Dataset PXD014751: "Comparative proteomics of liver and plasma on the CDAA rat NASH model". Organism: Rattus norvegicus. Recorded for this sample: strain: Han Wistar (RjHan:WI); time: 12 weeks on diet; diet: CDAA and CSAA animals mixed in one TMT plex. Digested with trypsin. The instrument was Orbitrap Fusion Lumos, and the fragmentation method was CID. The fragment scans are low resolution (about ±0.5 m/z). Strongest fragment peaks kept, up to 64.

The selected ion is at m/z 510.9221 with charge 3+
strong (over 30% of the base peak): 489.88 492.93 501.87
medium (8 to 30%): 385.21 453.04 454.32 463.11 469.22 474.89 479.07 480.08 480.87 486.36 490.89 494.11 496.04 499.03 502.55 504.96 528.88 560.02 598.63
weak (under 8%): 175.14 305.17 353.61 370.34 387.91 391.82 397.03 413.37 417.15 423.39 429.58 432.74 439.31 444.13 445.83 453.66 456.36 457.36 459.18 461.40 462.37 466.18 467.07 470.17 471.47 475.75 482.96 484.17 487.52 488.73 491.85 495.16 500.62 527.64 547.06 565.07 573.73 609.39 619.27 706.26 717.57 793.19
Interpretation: (tmt)-NM(ox)QSSESHPLR (good)
Molecular formula: C59[13C]4H104N19[15N]O22S
Error: -1.0 ppm
Cleavages seen: 5 of 10
Precursor neutral mass: 1529.744 Da
Order not fixed by the main ion series: N1-Q3, S5-E6, S7-H8, P9-L10
Labelled peaks: 175.14: y1+; 385.21: y3+; 413.37: y7++; 463.11: a2+; 609.39: y5+; 619.27: b3+; 706.26: b4+